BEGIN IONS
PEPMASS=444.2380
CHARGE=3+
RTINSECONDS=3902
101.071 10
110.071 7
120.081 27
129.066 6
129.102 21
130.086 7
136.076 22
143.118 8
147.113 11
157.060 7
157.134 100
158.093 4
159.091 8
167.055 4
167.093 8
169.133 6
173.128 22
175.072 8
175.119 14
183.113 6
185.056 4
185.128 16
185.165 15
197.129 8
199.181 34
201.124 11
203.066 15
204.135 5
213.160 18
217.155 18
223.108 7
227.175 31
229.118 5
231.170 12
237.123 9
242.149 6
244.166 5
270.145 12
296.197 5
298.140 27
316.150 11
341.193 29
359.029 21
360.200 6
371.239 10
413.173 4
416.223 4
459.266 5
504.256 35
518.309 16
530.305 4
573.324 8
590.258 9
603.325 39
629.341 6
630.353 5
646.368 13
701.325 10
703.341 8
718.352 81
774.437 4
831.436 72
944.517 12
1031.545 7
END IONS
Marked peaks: nothing assigned
Sequence: none found

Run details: Species listed for the study: Mycobacterium tuberculosis and Homo sapiens. Experimental condition: extract: FASP tryptic digest. The digesting enzyme was trypsin. The mass spectrometer used was Q Exactive, with HCD as the fragmentation method.